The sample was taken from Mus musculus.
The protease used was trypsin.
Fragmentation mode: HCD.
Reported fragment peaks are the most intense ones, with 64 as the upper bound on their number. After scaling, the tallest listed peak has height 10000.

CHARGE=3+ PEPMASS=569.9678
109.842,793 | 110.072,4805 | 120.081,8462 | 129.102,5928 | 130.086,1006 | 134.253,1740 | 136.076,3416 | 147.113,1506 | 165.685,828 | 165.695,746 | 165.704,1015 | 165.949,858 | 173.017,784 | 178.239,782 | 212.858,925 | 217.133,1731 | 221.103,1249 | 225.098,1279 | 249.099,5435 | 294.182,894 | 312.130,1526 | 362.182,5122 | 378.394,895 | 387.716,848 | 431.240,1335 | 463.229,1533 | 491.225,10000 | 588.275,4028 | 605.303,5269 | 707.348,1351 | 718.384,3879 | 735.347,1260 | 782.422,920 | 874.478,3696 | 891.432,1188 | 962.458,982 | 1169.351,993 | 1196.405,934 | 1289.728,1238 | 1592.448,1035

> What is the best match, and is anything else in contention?
[Gln->pyro-Glu]-QHLEPFVGVLSSHFK
Assignment confidence: near certain

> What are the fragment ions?
491.23 (b4), 120.08 (imm(F)), 129.10 (y1-H2O), 249.10 (b2), 605.30 (y5), 362.18 (b3), 110.07 (imm(H)), 588.28 (b5), 718.38 (y6), 874.48 (y8), 463.23 (a4), 312.13 (internal SSH), 147.11 (y1), 707.35 (a6), 431.24 (y3), 225.10 (internal SH), 735.35 (b6), 221.10 (a2), 891.43 (b8), 130.09 (y1-NH3), 294.18 (y2)

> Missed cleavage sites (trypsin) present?
Zero missed sites.